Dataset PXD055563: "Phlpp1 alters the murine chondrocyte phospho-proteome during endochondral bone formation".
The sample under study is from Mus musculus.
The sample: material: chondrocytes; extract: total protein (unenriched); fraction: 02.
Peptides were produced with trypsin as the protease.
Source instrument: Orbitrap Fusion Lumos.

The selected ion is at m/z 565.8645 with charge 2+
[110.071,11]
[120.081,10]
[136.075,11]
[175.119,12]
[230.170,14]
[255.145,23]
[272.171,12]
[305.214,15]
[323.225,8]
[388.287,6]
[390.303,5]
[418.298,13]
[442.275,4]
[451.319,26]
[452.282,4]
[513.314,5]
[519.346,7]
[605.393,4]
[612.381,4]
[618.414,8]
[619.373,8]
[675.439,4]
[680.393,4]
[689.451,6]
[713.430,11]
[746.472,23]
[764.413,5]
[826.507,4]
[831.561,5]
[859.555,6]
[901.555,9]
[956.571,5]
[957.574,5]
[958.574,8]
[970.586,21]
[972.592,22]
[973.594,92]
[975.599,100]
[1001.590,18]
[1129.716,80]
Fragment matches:
  175.119 y1
  255.145 y2-NH3
  272.171 y2
  305.214 intact tag
  390.303 a1
  418.298 b1
  442.275 y4
  513.314 y5
  519.346 b2
  612.381 y6
  618.414 b3
  689.451 b4
  713.430 y7
  746.472 b5
  831.561 a6
  859.555 b6
Sequences that fit:
  [TMTpro]-LTVAGLPR: very high
Chemical formula: C45[13C]7H92N12[15N]2O13
Calculated monoisotopic mass: 1129.7144 Da
Error: +0.1 ppm
Cleavages seen: 7 of 7
Organism: Mus musculus
Neutral mass: 1129.714 Da
Stretches of unproven order: none